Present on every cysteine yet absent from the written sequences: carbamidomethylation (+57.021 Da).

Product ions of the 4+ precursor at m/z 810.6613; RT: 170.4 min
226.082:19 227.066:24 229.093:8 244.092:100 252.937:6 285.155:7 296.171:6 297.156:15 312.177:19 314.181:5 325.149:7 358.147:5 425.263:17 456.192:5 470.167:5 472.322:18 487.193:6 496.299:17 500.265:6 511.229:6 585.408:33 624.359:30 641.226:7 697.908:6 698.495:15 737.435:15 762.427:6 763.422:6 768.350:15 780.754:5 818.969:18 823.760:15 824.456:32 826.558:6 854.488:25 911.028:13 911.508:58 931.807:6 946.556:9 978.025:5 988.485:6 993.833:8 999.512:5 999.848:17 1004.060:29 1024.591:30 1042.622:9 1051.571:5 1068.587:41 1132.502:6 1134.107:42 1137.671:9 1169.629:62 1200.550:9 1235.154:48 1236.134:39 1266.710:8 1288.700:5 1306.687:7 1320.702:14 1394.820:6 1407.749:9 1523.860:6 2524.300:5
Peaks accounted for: 226.082 (b2-H2O), 227.066 (b2-NH3), 229.093 (internal-GNG), 244.092 (b2), 285.155 (internal-NGL), 312.177 (y2), 425.263 (y3), 470.167 (b4-NH3), 487.193 (b4), 496.299 (y4), 624.359 (y5), 641.226 (b6-NH3), 697.908 (y12 2+), 737.435 (y6), 762.427 (y13 2+), 818.969 (y14 2+), 823.760 (y22 3+), 854.488 (y15 2+), 911.028 (y16 2+), 911.508 (y8), 946.556 (y17 2+), 999.512 (y27 3+), 999.848 (y27 3+ isotope), 1004.060 (y18 2+), 1024.591 (y9), 1068.587 (y19 2+), 1134.107 (y20 2+), 1137.671 (y10), 1169.629 (y21 2+), 1235.154 (y22 2+), 1266.710 (y11), 1394.820 (y12), 1523.860 (y13)
Potential peptides: {"DQWGNGLMAMEDALALEKEILSSLQALHR": 0.99}
Modified residues: none | Elemental formula: C140H227N39O45S2 | Theoretical neutral mass: 3238.6115 Da | Error: +1.4 ppm | Matched intensity: 69% | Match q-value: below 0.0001 | Organism: Nematostella vectensis

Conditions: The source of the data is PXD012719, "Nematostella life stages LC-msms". Sample species: Nematostella vectensis. The peptides come from proteins digested with trypsin. Acquisition details: instrument Q Exactive, fragmentation HCD.